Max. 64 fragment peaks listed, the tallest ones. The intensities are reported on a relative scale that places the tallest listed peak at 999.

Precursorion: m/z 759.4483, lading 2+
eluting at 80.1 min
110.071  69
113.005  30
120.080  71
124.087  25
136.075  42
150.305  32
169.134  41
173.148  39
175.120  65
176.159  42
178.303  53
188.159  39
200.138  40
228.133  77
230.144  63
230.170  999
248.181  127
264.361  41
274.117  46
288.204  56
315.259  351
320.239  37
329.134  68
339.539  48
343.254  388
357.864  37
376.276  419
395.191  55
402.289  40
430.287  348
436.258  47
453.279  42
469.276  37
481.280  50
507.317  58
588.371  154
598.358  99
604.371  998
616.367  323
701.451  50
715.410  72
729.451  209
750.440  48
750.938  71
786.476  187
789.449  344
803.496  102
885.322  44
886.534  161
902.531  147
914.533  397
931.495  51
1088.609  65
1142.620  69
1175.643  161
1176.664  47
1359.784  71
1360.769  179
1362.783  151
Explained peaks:
376.28,y1 +K(+229.16)
507.32,y2 +M
604.37,y3 +P
789.45,y5 +GQ
902.53,y6 +L
1088.61,y7 +W
1175.64,y8 +S
343.25,b1 +(+229.16)-I
430.29,b2 +S
616.37,b3 +W
729.45,b4 +L
786.48,b5 +G
914.53,b6 +Q
1142.62,b8 +PM
715.41,y4-NH3
598.36,b3-H2O
315.26,a1
402.29,a2
588.37,a3
701.45,a4
886.53,a6
750.44,p-H2O 2+
750.94,p-NH3 2+
274.12,int SW
230.17,tag ion
Putative peptide: (+229.16)-ISWLGQPMK(+229.16) [99%]
Precursor mass error: -1.4 ppm
Intensity explained: 75%
Bonds covered: 8 of 8
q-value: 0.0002
Organism: Mus musculus
Observed mass: 1516.882 Da
Order taken from the database: none

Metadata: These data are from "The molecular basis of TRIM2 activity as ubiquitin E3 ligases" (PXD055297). Organisms in this study: Homo sapiens and Mus musculus. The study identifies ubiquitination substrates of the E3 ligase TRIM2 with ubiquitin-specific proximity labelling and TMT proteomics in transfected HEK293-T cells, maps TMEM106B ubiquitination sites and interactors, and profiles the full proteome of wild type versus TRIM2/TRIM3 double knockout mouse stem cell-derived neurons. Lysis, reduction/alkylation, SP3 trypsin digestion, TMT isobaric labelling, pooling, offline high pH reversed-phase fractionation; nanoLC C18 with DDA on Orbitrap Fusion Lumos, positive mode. Conditions of this sample: method: TMT isobaric labelling, high pH reversed-phase fractionation, nanoLC-MS/MS DDA; fraction: fraction 7. The peptides come from proteins digested with trypsin. Fragmentation used: HCD.